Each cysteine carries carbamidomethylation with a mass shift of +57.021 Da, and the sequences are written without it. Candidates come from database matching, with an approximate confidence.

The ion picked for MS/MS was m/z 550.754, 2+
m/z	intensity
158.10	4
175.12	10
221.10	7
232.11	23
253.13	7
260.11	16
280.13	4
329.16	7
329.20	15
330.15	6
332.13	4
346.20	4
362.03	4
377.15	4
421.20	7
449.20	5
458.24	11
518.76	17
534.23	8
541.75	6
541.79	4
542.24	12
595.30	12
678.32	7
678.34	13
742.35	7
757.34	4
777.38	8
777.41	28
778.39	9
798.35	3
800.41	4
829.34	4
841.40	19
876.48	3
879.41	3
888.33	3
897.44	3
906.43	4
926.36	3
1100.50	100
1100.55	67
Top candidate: CVVM(+15.99)HEGPR, probability 90%
PTMs: oxidation on M4 | Monoisotopic mass: 1099.4903 Da | Matched intensity: 64% | Backbone bonds with an ion: 7 of 8
Explained peaks: y1-NH3 (158.10), y1 (175.12), y4-NH3^2 (221.10), a2 (232.11), b2 (260.11), y3 (329.20), y7^2 (421.20), y4 (458.24), p-CH4SO^2 (518.76), p-H2O^2 (541.75), p-NH3^2 (542.24), y5 (595.30), y6-CH4SO (678.34), y6 (742.35), y7-CH4SO (777.41), b7 (829.34), y7 (841.40), y8-CH4SO (876.48), p (1100.50)

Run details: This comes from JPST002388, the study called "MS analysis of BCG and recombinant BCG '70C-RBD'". Digestion of the proteins employed trypsin. MS/MS acquired on TripleTOF 5600.